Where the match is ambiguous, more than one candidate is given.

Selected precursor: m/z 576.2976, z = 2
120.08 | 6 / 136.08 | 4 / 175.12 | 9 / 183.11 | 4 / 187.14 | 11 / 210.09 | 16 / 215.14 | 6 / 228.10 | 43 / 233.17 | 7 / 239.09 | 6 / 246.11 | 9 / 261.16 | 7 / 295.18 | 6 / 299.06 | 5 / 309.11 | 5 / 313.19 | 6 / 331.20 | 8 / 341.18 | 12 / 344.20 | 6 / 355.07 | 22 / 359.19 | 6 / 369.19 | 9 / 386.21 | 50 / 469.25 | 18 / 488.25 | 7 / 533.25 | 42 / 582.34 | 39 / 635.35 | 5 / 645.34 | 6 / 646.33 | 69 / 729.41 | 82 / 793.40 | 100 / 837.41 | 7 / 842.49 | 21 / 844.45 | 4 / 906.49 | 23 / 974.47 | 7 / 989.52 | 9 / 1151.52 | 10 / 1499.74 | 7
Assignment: GSTLFLM[Oxidation]PNR 0.99
Modified residues: oxidation on M7; Formula: C50H82N14O15S; Calculated monoisotopic mass: 1150.5805 Da; Precursor error: +0.1 ppm; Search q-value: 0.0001; Protein match: Eukaryotic peptide chain release factor GTP-binding subunit ERF3A isoform X1 (LOC113491975, A0A7E5V9S5); Neutral mass: 1150.581 Da; Order not fixed by the main ion series: G1-T3, P8-N9
Assigned peaks: y6+ = 793.40 | y6-CH4SO+ = 729.41 | y5+ = 646.33 | y3+ = 386.21 | b3-H2O+ = 228.10 | y4+ = 533.25 | y5-CH4SO+ = 582.34 | y7+ = 906.49 | y7-CH4SO+ = 842.49 | y4-CH4SO+ = 469.25 | b4-H2O+ = 341.18 | internal TL-CO = 187.14 | y3-NH3+ = 369.19 | y8-H2O+ = 989.52 | b3+ = 246.11 | y1+ = 175.12 | a4+ = 331.20 | internal LF-CO = 233.17 | b5-H2O+ = 488.25 | internal LF = 261.16 | internal TL = 215.14 | b4+ = 359.19 | imm F = 120.08

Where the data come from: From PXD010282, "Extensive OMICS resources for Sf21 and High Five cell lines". Species in the dataset: Spodoptera frugiperda and Trichoplusia ni. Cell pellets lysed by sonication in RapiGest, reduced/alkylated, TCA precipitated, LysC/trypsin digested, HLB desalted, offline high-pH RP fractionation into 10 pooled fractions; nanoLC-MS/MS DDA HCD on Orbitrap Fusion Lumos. Experimental condition: strain: High Five; material: cells; extract: tryptic peptides, high pH reversed-phase prefractionated; method: MaxQuant Andromeda peak list, HCD FTMS. Digestion: trypsin. Where isotope peaks gave a fragment's charge, it was converted to its singly charged m/z.